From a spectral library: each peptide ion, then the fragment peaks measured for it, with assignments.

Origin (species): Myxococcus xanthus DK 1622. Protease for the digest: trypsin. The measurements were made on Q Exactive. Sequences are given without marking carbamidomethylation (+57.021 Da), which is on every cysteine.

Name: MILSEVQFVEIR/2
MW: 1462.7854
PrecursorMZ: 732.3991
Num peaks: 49
102.055 2 Imm-E
104.053 10 Imm-M
172.115 19
173.129 2 int LS-CO
175.119 9 y1+
183.113 3 int LS-H2O
199.071 2 int SE-H2O
199.181 2 int IL-CO
201.123 6 int LS
217.082 3 int SE
217.137 100 a2+
227.175 1 int IL
228.134 2 int VQ
229.119 1 int EV
245.132 49 b2+
271.177 1 y2-NH3+
288.203 13 y2+
312.155 8 int LSE-H2O
316.151 3 int SEV
330.111 2
330.165 4 int LSE
358.216 7 b3+
375.203 2 int VQF
400.220 1 y3-NH3+
401.239 1
417.245 9 y3+
427.237 2 b4-H2O+
429.235 2 int LSEV
443.195 3
444.207 1 int SEVQ
445.248 2 b4+
461.206 1
504.248 1 int EVQF
516.313 7 y4+
556.277 2 b5-H2O+
560.275 1
663.382 15 y5+
773.430 2 y6-H2O+
774.417 3 y6-NH3+
791.440 26 y6+
890.509 25 y7+
1001.537 1 y8-H2O+
1019.552 14 y8+
1088.568 2 y9-H2O+
1089.558 2 y9-NH3+
1106.583 49 y9+
1201.654 2 y10-H2O+
1219.667 43 y10+
1332.754 3 y11+
ID confidence: 99%

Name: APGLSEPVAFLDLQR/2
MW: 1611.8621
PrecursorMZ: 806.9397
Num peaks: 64
120.081 15 Imm-F
127.087 5 int PG-CO
129.102 17
133.043 11
136.076 9
141.102 19 a2+
143.118 5 int GL-CO
155.081 19 int PG
157.097 4
159.092 5
169.097 15 b2+
169.133 6 int PV-CO
171.113 6 int GL
172.108 5
173.128 7 int LS-CO
175.119 22 y1+
183.150 13
185.165 5
197.129 6 int PV
201.124 8 int LS
211.144 9
213.160 5
226.119 32 b3+
240.171 10
244.165 7
268.166 29 int PGL
272.172 68
295.140 5
311.207 33 a4+
337.187 7
339.202 18 b4+
340.187 5
355.198 6 int PGLS
408.224 5 b5-H2O+
415.233 5 int PVAF
416.263 16 y3+
424.184 4
426.235 5 b5+
466.229 5
484.240 12 int PGLSE
527.282 4 a6+
529.804 5 y9++
531.288 6 y4+
537.271 8 b6-H2O+
555.278 10 b6+
644.378 7 y5+
755.373 5
771.420 10 y14++
791.442 11 y6+
804.371 5
862.477 15 y7+
863.467 5
869.456 5
914.483 4
961.544 5 y8+
1027.563 6
1058.600 100 y9+
1070.499 7
1144.560 6
1145.551 6
1187.637 18 y10+
1256.660 4 y11-H2O+
1274.673 46 y11+
1444.783 13 y13+
ID confidence: 99%

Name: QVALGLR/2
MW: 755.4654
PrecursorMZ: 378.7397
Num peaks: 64
56.050 10
60.045 15
66.590 15
70.030 30
70.066 48
72.082 37 Imm-V
74.024 8
74.061 5
84.045 14 Imm-Q-NH3
84.081 37
86.097 100 Imm-L/I
87.056 7
88.040 22
101.071 6 a1+
102.055 21
104.053 14
110.072 19
112.087 4 Imm-R-NH3
120.081 40
127.050 6
129.102 49
130.050 6
130.065 4
130.086 21
131.081 8
136.076 6
141.066 6
141.102 4
143.118 7
145.061 4
147.113 23
157.133 9
158.045 8
158.092 7 y1-NH3+
159.076 9
169.133 4
172.115 5
173.055 9
175.119 34 y1+
182.129 19
183.113 12
185.056 12
185.164 5
197.129 4
199.181 4
200.139 11 a2+
203.066 5
210.123 4 b2-H2O+
215.139 4
217.136 9
221.128 8
231.060 7
235.107 15
240.134 4
251.150 8
258.145 6
322.186 9
345.225 19 y3+
369.734 14 prec-H2O++
458.309 9 y4+
469.255 14
529.345 26 y5+
584.280 8
589.317 5
ID confidence: 95%